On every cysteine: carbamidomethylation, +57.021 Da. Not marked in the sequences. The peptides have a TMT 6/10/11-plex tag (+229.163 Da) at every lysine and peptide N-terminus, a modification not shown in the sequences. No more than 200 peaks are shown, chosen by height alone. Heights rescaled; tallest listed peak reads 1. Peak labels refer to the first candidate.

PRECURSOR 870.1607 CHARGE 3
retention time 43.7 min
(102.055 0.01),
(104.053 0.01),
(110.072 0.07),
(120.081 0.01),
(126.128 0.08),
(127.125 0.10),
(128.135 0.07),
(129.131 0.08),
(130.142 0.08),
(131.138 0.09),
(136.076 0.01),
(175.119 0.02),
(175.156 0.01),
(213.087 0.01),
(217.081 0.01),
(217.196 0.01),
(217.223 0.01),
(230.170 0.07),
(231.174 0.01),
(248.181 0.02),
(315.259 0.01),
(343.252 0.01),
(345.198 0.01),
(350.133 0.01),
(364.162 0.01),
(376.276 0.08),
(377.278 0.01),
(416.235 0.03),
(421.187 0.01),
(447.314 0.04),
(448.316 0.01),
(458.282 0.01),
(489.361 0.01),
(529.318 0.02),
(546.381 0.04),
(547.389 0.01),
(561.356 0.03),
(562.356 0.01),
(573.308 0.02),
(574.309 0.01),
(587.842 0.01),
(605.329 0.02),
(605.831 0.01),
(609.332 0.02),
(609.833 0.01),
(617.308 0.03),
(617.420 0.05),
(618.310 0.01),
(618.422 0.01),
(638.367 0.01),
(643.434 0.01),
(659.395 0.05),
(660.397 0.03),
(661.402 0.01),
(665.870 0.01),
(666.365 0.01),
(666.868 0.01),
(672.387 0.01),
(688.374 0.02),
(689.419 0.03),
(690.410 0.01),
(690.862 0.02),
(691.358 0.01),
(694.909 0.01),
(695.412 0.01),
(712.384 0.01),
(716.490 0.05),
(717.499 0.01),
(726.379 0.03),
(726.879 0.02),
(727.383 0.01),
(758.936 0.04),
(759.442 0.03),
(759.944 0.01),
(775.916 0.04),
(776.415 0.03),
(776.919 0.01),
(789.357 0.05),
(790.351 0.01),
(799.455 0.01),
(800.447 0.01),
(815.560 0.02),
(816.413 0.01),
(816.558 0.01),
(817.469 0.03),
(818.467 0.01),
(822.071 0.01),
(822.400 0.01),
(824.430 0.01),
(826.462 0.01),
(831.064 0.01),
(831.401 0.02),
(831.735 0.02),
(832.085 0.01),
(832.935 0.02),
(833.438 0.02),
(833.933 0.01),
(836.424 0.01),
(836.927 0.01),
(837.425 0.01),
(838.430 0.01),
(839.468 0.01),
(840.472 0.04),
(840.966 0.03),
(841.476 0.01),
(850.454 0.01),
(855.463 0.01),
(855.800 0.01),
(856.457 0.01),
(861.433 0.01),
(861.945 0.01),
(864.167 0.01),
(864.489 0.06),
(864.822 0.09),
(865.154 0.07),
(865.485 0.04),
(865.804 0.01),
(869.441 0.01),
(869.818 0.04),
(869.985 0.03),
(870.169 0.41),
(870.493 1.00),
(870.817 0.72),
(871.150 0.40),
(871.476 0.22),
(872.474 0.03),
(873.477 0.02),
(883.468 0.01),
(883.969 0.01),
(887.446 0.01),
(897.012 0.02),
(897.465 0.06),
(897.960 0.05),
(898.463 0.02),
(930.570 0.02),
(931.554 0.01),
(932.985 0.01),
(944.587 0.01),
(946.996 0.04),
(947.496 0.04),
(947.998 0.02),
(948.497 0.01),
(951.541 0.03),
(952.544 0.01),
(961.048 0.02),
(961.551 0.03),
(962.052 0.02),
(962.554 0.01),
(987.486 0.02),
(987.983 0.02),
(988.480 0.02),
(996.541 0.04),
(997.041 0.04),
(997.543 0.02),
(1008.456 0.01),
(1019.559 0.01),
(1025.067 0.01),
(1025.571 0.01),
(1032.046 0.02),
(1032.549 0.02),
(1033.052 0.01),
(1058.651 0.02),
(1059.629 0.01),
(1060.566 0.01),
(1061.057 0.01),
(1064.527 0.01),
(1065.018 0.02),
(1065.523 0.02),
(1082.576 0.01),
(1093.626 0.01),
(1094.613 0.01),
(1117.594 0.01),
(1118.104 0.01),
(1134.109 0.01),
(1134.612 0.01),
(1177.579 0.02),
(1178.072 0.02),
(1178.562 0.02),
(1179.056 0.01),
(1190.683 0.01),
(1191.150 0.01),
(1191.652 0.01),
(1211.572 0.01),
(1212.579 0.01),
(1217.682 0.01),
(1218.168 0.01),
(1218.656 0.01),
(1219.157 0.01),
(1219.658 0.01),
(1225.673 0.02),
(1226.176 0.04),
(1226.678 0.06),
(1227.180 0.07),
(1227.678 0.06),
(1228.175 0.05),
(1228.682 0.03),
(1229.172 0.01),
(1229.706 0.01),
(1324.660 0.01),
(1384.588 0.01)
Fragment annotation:
127.125 → reporter
864.822 → parent-NH3+++ M+1
131.138 → reporter
129.131 → reporter
130.142 → reporter
126.128 → reporter
376.276 → y1+
128.135 → reporter
865.154 → parent-NH3+++ M+2
230.170 → intact tag
897.465 → b12++
864.489 → parent-NH3+++
617.420 → y4+
897.960 → b12++ M+1
716.490 → y5+
947.496 → b13++ M+1
546.381 → y3+
865.485 → parent-NH3+++ M+3
946.996 → b13++
996.541 → b14++
997.041 → b14++ M+1
775.916 → b10++
726.379 → b9++
776.415 → b10++ M+1
617.308 → b4+
947.998 → b13++ M+2
833.438 → b11++ M+1
898.463 → b12++ M+2
1058.651 → y8+
726.879 → b9++ M+1
1032.549 → b15++ M+1
997.543 → b14++ M+2
690.862 → b8++
832.935 → b11++
609.332 → b7++
1032.046 → b15++
930.570 → y13-H2O++
815.560 → y6+
136.076 → immonium Y
864.167 → parent-H2O+++
717.499 → y5+ M+1
377.278 → y1+ M+1
618.422 → y4+ M+1
547.389 → y3+ M+1
1033.052 → b15++ M+2
489.361 → y2+
691.358 → b8++ M+1
944.587 → y7+
609.833 → b7++ M+1
776.919 → b10++ M+2
102.055 → immonium E
1060.566 → b16++
816.558 → y6+ M+1
948.497 → b13++ M+3
727.383 → b9++ M+2
231.174 → intact tag M+1
833.933 → b11++ M+2
618.310 → b4+ M+1
824.430 → b11-NH3++
Possible sequences:
  GNTDNKEYAVNEVVAGIK - firm
Chemical formula: C106[13C]12H193N26[15N]3O36; Mass error: +4.8 ppm; Bonds covered: 12 of 17; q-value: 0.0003; Species: Rattus norvegicus; Neutral mass: 2607.460 Da; Order not shown by the fragments: G1-D4, N5-E7

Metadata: Species of origin: Rattus norvegicus. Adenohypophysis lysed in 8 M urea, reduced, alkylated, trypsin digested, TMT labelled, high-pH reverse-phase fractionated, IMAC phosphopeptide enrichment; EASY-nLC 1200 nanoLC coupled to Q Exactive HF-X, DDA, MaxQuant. Protease: trypsin. Peptides were fragmented with HCD.